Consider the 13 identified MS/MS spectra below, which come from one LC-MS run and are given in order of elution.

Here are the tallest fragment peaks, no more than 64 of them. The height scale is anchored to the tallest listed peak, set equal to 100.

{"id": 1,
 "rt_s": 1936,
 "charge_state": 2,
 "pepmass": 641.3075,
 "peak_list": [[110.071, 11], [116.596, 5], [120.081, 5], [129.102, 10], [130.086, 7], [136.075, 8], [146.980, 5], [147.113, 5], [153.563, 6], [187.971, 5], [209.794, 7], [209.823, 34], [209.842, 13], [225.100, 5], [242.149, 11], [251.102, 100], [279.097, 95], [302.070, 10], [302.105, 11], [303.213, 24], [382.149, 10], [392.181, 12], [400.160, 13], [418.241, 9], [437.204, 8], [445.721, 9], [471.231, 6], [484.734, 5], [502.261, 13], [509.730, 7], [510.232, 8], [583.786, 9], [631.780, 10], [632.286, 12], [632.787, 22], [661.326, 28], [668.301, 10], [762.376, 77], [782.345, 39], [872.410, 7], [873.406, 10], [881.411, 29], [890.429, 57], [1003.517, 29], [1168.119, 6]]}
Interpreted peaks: 147.113 -> y1 +K | 303.213 -> y2 +R | 418.241 -> y3 +D | 661.326 -> y5 +NE | 762.376 -> y6 +T | 890.429 -> y7 +Q | 445.721 -> y7^2 | 1003.517 -> y8 +L | 502.261 -> y8^2 | 583.786 -> y9^2 +Y | 279.097 -> b2 +DY | 392.181 -> b3 +L | 129.102 -> y1-18 | 130.086 -> y1-17 | 873.406 -> y7-17 | 437.204 -> y7-17^2 | 251.102 -> a2 | 632.787 -> prec-17^2 | 242.149 -> int LQ | 136.075 -> Y immonium
Best match: DYLQTNEDRK [99%]

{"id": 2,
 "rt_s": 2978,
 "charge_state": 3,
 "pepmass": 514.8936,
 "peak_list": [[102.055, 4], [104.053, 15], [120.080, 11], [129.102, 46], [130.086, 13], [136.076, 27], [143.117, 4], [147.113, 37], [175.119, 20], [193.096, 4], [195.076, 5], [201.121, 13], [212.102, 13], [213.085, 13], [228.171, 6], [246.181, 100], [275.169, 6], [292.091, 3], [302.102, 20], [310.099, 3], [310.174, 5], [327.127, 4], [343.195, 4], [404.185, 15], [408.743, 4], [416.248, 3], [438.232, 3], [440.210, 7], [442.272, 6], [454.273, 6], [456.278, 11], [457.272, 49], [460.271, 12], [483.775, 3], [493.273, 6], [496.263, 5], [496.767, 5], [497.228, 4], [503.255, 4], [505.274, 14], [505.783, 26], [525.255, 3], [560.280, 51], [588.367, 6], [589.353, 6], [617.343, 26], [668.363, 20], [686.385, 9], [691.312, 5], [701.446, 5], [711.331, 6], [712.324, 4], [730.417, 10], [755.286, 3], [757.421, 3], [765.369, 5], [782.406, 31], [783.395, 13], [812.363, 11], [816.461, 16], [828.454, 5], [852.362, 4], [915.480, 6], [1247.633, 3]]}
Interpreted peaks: 175.119 -> y1 +R | 404.185 -> y3 +ND | 503.255 -> y4 +V | 560.280 -> y5 +G | 691.312 -> y6 +M | 852.362 -> b7 | 102.055 -> E immonium | 104.053 -> M immonium | 120.080 -> F immonium
Best match: MKNFDESMGVNDR [90%]

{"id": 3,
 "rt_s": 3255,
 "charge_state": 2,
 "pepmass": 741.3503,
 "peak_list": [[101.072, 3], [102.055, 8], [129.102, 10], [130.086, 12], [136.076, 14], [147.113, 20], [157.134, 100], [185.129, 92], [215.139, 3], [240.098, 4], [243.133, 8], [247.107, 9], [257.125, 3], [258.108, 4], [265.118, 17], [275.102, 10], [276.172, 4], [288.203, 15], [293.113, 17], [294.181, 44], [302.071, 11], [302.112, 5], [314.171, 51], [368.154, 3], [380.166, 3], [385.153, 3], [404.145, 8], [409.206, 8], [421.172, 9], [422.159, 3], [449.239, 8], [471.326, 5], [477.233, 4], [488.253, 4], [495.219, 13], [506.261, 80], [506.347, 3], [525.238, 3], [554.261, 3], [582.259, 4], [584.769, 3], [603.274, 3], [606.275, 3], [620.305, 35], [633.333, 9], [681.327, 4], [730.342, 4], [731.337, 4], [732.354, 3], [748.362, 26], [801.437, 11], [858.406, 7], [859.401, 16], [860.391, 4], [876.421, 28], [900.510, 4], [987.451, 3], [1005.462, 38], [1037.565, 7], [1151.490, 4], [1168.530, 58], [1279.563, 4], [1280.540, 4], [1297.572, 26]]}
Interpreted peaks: 147.113 -> y1 +K | 294.181 -> y2 +F | 409.206 -> y3 +D | 506.261 -> y4 +P | 620.305 -> y5 +N | 748.362 -> y6 +Q | 876.421 -> y7 +Q | 1005.462 -> y8 +E | 1168.530 -> y9 +Y | 584.769 -> y9^2 | 1297.572 -> y10 +E | 185.129 -> b2 +AL | 314.171 -> b3 +E | 477.233 -> b4 +Y | 606.275 -> b5 +E | 129.102 -> y1-18 | 130.086 -> y1-17 | 276.172 -> y2-18 | 488.253 -> y4-18 | 603.274 -> y5-17 | 731.337 -> y6-17 | 858.406 -> y7-18 | 859.401 -> y7-17 | 987.451 -> y8-18 | 1151.490 -> y9-17 | 1279.563 -> y10-18 | 1280.540 -> y10-17 | 157.134 -> a2 | 449.239 -> a4 | 215.139 -> int LE-28 | 240.098 -> int EQ-18 | 243.133 -> int LE | 257.125 -> int QQ | 258.108 -> int EQ | 265.118 -> int EY-28 | 275.102 -> int EY-18 | 293.113 -> int EY | 404.145 -> int EYE-18 | 421.172 -> int YEQ | 422.159 -> int EYE | 101.072 -> Q immonium | 102.055 -> E immonium | 136.076 -> Y immonium
Best match: ALEYEQQNPDFK [99%]

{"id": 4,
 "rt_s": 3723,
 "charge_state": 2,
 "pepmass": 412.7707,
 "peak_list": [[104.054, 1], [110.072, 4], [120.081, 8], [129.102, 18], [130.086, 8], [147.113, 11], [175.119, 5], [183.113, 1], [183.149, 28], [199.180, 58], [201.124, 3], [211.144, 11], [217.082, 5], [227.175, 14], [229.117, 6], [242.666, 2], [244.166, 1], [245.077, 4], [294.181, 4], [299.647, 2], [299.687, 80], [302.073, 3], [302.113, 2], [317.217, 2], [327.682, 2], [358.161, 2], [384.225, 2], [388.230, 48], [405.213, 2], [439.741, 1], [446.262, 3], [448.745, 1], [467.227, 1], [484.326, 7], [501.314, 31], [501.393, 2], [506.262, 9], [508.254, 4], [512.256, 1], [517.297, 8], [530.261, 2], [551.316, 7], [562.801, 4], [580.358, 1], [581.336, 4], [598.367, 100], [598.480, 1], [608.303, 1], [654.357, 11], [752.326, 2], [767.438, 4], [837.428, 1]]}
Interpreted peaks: 175.119 -> y1 +R | 388.230 -> y4 +GGV | 501.314 -> y5 +L | 598.367 -> y6 +P | 299.687 -> y6^2 | 227.175 -> b2 +II | 581.336 -> y6-17 | 199.180 -> a2 | 183.149 -> int IP-28 | 211.144 -> int IP
Best match: IIPLGGVR [99%]
Looks chimeric with: ILDELHAEGIK [z=3] - 147.113 -> y1 | 317.217 -> y3 | 446.262 -> y4 | 517.297 -> y5 | 654.357 -> y6 | 767.438 -> y7

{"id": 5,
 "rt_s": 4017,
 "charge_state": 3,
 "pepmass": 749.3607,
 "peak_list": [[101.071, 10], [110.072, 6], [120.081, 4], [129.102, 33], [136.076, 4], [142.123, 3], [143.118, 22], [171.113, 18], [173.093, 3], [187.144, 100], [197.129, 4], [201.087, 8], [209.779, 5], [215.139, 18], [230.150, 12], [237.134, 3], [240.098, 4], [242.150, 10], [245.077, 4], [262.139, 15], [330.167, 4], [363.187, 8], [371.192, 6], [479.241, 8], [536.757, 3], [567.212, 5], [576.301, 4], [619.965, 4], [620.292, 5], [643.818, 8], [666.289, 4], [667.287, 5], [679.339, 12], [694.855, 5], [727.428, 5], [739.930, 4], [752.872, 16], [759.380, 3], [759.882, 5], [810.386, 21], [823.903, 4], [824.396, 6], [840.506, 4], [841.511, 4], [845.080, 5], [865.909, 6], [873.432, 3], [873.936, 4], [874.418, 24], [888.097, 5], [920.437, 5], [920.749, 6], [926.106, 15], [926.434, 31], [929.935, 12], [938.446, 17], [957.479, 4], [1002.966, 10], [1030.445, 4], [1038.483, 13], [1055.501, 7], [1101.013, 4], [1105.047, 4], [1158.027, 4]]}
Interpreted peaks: 957.479 -> y8 | 479.241 -> y8^2 | 536.757 -> y9^2 +D | 643.818 -> y11^2 +TI | 679.339 -> y12^2 +A | 752.872 -> y13^2 +F | 810.386 -> y14^2 +D | 874.418 -> y15^2 +Q | 938.446 -> y16^2 +Q | 1002.966 -> y17^2 +E | 1038.483 -> y18^2 +A | 171.113 -> b2 +GL | 242.150 -> b3 +A | 371.192 -> b4 +E | 865.909 -> y15-17^2 | 929.935 -> y16-17^2 | 143.118 -> a2 | 330.167 -> int TID | 101.071 -> Q immonium | 120.081 -> F immonium
Best match: GLAEQQDFATIDAAPEERER [99%]

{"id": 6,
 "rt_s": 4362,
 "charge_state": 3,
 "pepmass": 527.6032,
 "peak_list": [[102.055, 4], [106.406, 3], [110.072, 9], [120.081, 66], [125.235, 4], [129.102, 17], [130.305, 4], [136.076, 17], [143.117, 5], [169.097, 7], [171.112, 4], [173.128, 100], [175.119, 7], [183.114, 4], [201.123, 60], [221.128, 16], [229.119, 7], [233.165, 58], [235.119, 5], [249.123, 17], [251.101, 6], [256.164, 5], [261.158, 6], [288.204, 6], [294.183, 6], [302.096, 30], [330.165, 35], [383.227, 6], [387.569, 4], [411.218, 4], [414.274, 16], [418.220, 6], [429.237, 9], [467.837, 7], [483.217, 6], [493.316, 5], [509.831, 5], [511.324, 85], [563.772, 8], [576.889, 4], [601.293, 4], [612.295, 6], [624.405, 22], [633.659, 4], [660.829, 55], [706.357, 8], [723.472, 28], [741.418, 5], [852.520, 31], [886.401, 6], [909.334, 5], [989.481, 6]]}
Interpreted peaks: 175.119 -> y1 +R | 418.220 -> y3 +WG | 989.481 -> y8 | 563.772 -> y9^2 +H | 612.295 -> y10^2 +P | 660.829 -> y11^2 +P | 261.158 -> b2 +LF | 706.357 -> b6 | 233.165 -> a2 | 102.055 -> E immonium | 110.072 -> H immonium | 120.081 -> F immonium
Best match: LFPPHNLENTWGR [99%]

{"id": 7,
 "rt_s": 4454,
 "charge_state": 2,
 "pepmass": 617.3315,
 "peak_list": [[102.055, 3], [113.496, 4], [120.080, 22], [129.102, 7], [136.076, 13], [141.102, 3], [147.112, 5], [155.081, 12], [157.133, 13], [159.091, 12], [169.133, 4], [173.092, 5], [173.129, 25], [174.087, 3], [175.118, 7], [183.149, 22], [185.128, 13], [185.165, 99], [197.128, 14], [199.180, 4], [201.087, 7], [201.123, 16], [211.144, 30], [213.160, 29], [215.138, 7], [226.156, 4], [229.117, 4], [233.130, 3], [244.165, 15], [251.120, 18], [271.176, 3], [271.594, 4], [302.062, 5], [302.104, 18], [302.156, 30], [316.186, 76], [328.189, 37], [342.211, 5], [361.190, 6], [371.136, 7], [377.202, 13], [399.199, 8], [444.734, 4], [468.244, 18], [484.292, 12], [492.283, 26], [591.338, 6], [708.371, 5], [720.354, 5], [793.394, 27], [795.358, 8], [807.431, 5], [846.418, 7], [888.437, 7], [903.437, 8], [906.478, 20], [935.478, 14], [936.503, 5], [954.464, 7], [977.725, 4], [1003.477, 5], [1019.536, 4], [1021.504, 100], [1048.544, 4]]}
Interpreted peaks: 147.112 -> y1 +K | 377.202 -> y3 +TE | 591.338 -> y5 +TL | 793.394 -> y7 +SD | 906.478 -> y8 +L | 1021.504 -> y9 +D | 213.160 -> b2 +VI | 328.189 -> b3 +D | 129.102 -> y1-18 | 444.734 -> y8-18^2 | 185.165 -> a2 | 316.186 -> int TLT | 102.055 -> E immonium
Best match: VIDLSDTLTEK [99%]

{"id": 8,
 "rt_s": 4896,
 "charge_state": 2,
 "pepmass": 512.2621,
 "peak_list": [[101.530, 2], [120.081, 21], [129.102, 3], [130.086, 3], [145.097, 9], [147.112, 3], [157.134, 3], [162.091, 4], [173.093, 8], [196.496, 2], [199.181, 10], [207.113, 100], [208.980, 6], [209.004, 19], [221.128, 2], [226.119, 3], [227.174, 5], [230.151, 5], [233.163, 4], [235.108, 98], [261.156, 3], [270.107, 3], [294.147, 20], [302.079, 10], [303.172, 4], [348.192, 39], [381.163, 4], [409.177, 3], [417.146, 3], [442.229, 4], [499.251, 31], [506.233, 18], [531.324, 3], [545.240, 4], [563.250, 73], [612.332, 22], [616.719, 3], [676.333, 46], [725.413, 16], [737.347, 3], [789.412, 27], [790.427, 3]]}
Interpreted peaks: 147.112 -> y1 +K | 294.147 -> y2 +M[Oxidation] | 409.177 -> y3 +D | 506.233 -> y4 +P | 563.250 -> y5 +G | 676.333 -> y6 +L | 789.412 -> y7 +L | 235.108 -> b2 +SF | 348.192 -> b3 +L | 129.102 -> y1-18 | 130.086 -> y1-17 | 230.151 -> y2-64 | 442.229 -> y4-64 | 499.251 -> y5-64 | 545.240 -> y5-18 | 612.332 -> y6-64 | 207.113 -> a2 | 199.181 -> int LL-28 | 227.174 -> int LL | 270.107 -> int GPD | 417.146 -> int GPDM[Oxidation] | 120.081 -> F immonium
Best match: SFLLGPDM[Oxidation]K [99%]

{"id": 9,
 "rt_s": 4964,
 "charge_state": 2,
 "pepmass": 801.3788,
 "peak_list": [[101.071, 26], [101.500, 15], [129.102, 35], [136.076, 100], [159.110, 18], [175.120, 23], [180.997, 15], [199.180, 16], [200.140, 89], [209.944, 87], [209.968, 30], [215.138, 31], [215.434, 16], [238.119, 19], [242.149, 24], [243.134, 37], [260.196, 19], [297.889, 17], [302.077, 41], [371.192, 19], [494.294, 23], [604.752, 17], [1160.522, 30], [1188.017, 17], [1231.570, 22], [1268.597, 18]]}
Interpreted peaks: 260.196 -> y2 +LK | 494.294 -> y4 +FS | 1160.522 -> y9 | 1231.570 -> y10 +A | 243.134 -> b2 +IE | 371.192 -> b3 +Q | 129.102 -> y1-18 | 215.138 -> a2 | 101.071 -> Q immonium | 136.076 -> Y immonium
Best match: IEQANEEYMFSLK [90%]

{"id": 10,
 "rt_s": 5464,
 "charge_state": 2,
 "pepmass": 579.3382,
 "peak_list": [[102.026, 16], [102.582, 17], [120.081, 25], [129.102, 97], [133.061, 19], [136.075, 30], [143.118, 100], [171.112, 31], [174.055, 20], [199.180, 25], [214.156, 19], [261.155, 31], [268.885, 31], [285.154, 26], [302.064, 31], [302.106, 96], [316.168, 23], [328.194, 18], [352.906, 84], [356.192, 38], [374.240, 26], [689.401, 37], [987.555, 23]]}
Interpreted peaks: 133.061 -> y1 +N | 261.155 -> y2 +K | 374.240 -> y3 +L | 689.401 -> y6 +LMA | 987.555 -> y9 +NAI | 171.112 -> b2 +AV | 285.154 -> b3 +N | 356.192 -> b4 +A | 143.118 -> a2 | 316.168 -> int LMA
Best match: AVNAILMALKN [99%]

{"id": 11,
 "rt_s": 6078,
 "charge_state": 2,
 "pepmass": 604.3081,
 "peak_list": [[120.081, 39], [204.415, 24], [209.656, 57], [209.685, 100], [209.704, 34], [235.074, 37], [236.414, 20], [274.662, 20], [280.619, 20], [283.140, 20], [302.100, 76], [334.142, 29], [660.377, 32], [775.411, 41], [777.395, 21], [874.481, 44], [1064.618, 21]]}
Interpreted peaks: 660.377 -> y5 | 775.411 -> y6 +D | 874.481 -> y7 +V | 235.074 -> b2 +M[Oxidation]S | 334.142 -> b3 +V
Best match: M[Oxidation]SVVDWVLSR [90%]

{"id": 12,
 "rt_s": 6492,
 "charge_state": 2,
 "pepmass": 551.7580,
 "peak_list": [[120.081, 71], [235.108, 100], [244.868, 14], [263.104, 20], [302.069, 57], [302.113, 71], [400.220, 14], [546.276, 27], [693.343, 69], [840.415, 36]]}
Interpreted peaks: 546.276 -> y4 | 693.343 -> y5 +F | 840.415 -> y6 +F | 263.104 -> b2 +DF | 235.108 -> a2 | 120.081 -> F immonium
Best match: DFFFNWAR [90%]

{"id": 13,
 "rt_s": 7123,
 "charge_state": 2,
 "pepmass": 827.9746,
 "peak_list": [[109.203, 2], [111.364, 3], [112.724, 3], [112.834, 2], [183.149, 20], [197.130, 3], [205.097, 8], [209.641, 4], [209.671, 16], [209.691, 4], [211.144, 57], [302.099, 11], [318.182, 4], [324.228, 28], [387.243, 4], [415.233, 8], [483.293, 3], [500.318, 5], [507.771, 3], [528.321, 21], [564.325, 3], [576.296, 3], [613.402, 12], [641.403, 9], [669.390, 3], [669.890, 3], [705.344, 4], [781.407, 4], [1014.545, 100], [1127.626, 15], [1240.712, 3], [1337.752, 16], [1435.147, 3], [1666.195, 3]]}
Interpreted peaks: 576.296 -> y6 | 705.344 -> y7 +E | 1014.545 -> y10 +PVI | 507.771 -> y10^2 | 1127.626 -> y11 +I | 564.325 -> y11^2 | 1240.712 -> y12 +I | 1337.752 -> y13 +P | 669.390 -> y13^2 | 205.097 -> b2 +FG | 318.182 -> b3 +L | 415.233 -> b4 +P | 528.321 -> b5 +I | 641.403 -> b6 +I | 613.402 -> a6 | 183.149 -> int LP-28 | 197.130 -> int PV | 211.144 -> int LP | 324.228 -> int LPI | 669.890 -> y13^2 13C
Best match: FGLPIIPVIEGGDISK [90%]

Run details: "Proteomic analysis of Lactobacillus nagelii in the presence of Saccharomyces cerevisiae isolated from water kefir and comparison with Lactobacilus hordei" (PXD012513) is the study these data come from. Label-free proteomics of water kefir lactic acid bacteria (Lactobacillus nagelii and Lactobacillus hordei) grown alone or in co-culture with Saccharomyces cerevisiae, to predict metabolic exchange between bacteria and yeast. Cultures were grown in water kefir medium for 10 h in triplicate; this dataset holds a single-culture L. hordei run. Experimental condition: organism: Liquorilactobacillus hordei; strain: TMW 1.1822; material: whole culture cells; treatment: none (single culture); time: 10 hour; medium: water kefir medium. The sample was digested using trypsin. The instrument was Q Exactive HF, and the fragmentation method was HCD.